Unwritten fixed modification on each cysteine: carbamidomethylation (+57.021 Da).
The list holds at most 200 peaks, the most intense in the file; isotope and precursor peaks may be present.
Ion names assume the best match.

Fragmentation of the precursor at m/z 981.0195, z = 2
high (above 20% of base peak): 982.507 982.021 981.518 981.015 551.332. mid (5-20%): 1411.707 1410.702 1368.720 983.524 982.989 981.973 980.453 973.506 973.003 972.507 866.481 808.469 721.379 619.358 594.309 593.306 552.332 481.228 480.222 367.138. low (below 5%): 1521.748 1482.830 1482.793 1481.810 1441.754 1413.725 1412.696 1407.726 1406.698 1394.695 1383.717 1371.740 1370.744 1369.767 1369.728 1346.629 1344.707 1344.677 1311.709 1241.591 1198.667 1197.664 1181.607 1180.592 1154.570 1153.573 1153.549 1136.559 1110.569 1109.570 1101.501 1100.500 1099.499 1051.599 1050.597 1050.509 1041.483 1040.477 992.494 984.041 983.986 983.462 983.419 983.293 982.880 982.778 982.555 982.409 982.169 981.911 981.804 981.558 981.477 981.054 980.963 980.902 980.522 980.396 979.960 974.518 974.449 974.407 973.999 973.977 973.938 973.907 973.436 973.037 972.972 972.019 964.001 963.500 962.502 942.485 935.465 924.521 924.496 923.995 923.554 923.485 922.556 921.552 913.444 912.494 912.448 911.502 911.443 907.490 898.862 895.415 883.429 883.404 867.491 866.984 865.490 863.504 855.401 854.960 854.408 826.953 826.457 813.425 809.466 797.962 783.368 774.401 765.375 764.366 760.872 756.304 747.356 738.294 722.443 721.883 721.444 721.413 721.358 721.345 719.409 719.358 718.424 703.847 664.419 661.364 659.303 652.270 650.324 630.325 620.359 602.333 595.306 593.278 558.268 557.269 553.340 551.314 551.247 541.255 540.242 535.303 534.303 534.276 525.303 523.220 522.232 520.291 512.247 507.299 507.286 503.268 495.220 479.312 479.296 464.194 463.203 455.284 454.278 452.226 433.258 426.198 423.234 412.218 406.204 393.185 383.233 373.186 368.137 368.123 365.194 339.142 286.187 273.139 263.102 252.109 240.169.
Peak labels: 981.518 is parent++ M+1; 981.015 is parent++; 551.332 is y5; 552.332 is y5 M+1; 593.306 is b5; 480.222 is b4; 972.507 is parent-NH3++; 1410.702 is b13; 808.469 is y8; 367.138 is b3; 973.003 is parent-NH3++ M+1; 973.506 is parent-NH3++ M+2; 481.228 is b4 M+1; 594.309 is b5 M+1; 1411.707 is b13 M+1; 866.481 is y16++; 1368.720 is y13; 764.366 is b7; 911.443 is b8; 921.552 is y9; 650.324 is b6; 866.984 is y16++ M+1; 1197.664 is y11; 1050.597 is y10; 553.340 is y5 M+2; 1040.477 is b9; 454.278 is y4; 534.303 is y5-NH3; 1369.728 is y13 M+1; 452.226 is a4; 765.375 is b7 M+1; 721.444 is y7; 1481.810 is y14; 1198.667 is y11 M+1; 1051.599 is y10 M+1; 972.019 is parent-H2O++; 1041.483 is b9 M+1; 286.187 is y2; 922.556 is y9 M+1; 463.203 is b4-NH3; 912.448 is b8 M+1; 867.491 is y16++ M+2; 455.284 is y4 M+1; 1154.570 is b10 M+1; 809.466 is y8 M+1; 722.443 is y7 M+1; 1311.709 is y12; 1153.573 is b10; 252.109 is internal NH; 664.419 is y6; 913.444 is b8 M+2; 923.485 is y17++; 339.142 is a3; 365.194 is internal NHL; 1136.559 is b10-NH3; 535.303 is y5-NH3 M+1; 747.356 is b7-NH3; 797.962 is y15++; 923.554 is y9 M+2
Hits:
- DNHLLGNFELSGIPPAPR(+14.02) (prob. 0.85)
Calculated monoisotopic mass: 1960.0167 Da
Matched intensity: 58%
Cleavages seen: 15 of 17
Observed mass: 1960.024 Da

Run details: Derived from Adineta vaga. Conditions of this sample: material: whole animal soluble protein extract. Cleavage enzyme: trypsin. Data were collected on timsTOF Pro.